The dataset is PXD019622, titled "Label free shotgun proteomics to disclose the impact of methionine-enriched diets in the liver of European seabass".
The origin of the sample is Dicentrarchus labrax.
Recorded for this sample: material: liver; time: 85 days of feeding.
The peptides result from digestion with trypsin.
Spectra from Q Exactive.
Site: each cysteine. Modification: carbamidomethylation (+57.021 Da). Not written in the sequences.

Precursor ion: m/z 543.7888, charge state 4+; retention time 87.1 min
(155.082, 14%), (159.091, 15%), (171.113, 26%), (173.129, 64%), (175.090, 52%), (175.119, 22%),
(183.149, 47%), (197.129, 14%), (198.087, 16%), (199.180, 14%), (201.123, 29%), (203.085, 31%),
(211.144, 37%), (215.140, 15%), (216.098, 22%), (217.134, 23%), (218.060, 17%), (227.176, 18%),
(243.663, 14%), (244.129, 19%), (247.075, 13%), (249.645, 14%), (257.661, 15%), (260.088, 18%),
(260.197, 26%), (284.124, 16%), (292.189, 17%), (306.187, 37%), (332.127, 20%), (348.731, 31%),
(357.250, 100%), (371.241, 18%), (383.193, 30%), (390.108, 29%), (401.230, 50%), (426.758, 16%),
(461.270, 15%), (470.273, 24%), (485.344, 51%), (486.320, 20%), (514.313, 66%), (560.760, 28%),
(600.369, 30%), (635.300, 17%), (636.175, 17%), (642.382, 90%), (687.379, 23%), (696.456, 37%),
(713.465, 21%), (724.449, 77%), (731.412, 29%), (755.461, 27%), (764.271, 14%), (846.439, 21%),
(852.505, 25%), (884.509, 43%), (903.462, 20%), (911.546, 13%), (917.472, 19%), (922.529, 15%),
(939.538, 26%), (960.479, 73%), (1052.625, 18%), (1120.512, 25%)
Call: PFRIPLQSLCGGDMDKPIK (prob. 99%)
Molecular formula: C96H158N26O27S2; Theoretical neutral mass: 2171.1231 Da; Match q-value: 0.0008; Measured neutral mass: 2171.126 Da; Stretches of unproven order: P1-R3, I18-K19
Marked peaks: 260.197: y2; 357.250: y3; 485.344: y4; 600.369: y5; 731.412: y6; 846.439: y7; 903.462: y8; 960.479: y9; 1120.512: y10; 560.760: y10²⁺; 401.230: b3; 514.313: b4; 257.661: b4²⁺; 306.187: b5²⁺; 724.449: b6; 852.505: b7; 426.758: b7²⁺; 939.538: b8; 470.273: b8²⁺; 1052.625: b9; 461.270: b8-H2O²⁺; 217.134: a2; 486.320: a4; 696.456: a6; 911.546: a8; 173.129: internal SL-CO; 183.149: internal IP-CO; 198.087: internal QS-H2O; 201.123: internal SL; 211.144: internal IP; 216.098: internal QS; 218.060: internal CG; 244.129: internal DK; 247.075: internal DM; 390.108: internal CGGD